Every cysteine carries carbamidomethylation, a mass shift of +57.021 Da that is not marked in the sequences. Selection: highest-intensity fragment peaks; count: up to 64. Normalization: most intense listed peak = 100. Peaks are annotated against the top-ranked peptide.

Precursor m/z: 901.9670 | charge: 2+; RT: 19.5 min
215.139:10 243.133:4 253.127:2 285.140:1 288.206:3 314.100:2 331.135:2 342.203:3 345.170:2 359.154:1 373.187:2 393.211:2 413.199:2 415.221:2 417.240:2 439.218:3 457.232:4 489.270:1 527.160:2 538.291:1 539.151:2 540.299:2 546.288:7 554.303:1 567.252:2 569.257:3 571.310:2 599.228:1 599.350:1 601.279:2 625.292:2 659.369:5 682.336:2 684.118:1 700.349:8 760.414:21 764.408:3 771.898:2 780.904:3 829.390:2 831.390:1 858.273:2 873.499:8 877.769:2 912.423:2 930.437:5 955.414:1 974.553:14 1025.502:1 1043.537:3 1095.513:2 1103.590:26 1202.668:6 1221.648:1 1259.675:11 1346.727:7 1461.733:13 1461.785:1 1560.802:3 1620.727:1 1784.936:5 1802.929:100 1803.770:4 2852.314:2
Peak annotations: y2 +LR 288.206, y3 +E 417.240, y4 +E 546.288, y5 +I 659.369, y6 +T 760.414, y7 +I 873.499, y8 +T 974.553, y9 +E 1103.590, y10 +V 1202.668, y11 +G 1259.675, y12 +S 1346.727, y13 +D 1461.733, y14 +V 1560.802, y14++ 780.904, b2 +EI 243.133, b3 +V 342.203, b4 +D 457.232, b6 +SG 601.279, b7 +V 700.349, b8 +E 829.390, b9 +T 930.437, b10 +I 1043.537, y14-H2O++ 771.898, b4-H2O 439.218, b7-H2O 682.336, b9-H2O 912.423, b10-H2O 1025.502, a2 215.139, precursor 1802.929, int(VDSG) 359.154
Possible peptides:
1) EIVDSGVETITIEELR | 99%
Chemical formula: C77H131N19O30 | Monoisotopic mass: 1801.9309 Da | Precursor mass error: -6.4 ppm | Share of listed intensity explained: 81% | Bond coverage: 13 of 15 | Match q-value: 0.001 | From protein: ABC-type transport system periplasmicsubstrate-binding protein (Probable substrate phosphate) (yqgG, Q9HML5) | Residues: 195-210 | Neutral mass: 1801.919 Da

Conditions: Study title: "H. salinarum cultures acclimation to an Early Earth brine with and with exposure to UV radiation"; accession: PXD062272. The specimen is from Halobacterium salinarum NRC-1. Sample details: strain: NRC-1; material: cell envelope extract; extract: cell envelope proteins, tryptic digest. Digestion protease: trypsin. Instrument for these spectra: maXis.